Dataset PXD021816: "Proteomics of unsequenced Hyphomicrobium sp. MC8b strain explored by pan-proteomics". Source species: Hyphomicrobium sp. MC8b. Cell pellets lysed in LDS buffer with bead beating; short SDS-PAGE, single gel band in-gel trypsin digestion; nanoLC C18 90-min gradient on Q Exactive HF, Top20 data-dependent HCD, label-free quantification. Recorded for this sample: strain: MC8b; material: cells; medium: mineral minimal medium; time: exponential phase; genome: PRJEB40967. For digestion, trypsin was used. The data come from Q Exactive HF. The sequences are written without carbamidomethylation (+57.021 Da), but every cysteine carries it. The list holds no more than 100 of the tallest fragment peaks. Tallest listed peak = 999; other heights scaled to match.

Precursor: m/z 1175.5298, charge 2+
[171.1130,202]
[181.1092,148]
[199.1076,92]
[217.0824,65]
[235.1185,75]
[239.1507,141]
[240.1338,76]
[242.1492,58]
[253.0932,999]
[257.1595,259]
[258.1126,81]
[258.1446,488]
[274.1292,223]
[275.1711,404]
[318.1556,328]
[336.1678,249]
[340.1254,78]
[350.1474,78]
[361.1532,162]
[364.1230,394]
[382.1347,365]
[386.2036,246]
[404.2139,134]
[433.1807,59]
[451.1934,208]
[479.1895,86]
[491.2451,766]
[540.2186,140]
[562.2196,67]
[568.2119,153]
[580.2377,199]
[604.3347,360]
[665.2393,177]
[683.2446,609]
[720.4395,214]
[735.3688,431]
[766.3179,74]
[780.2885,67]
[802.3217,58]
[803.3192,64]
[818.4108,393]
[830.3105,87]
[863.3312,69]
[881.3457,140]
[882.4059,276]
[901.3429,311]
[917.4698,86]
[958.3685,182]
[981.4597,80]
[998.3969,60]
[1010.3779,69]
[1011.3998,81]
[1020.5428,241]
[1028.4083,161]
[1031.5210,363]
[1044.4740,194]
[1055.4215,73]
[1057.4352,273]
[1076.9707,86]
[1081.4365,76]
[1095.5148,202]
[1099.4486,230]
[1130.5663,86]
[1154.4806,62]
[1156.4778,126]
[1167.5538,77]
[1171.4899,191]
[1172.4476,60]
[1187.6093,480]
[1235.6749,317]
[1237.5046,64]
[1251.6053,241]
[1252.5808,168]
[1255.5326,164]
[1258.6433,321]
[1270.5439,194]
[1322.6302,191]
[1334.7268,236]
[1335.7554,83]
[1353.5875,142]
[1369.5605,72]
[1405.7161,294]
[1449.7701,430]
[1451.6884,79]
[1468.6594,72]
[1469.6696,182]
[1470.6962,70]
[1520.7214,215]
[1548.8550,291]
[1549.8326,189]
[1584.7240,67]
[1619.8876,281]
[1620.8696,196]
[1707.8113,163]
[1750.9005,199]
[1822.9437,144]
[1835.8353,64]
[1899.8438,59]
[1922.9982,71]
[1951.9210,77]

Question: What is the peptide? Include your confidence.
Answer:
- HDEWDFAGVNVIM(+15.99)LSEQTDK	fairly high, 90%

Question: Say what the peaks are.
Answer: 253.0932 b2, 364.1230 b3-H2O, 382.1347 b3, 491.2451 y4, 540.2186 a4, 568.2119 b4, 665.2393 b5-H2O, 683.2446 b5, 830.3105 b6, 901.3429 b7, 958.3685 b8, 1057.4352 b9, 1171.4899 b10, 1270.5439 b11, 1951.9210 y17-NH3

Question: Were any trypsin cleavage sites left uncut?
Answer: Zero missed sites.

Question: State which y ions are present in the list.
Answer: y4.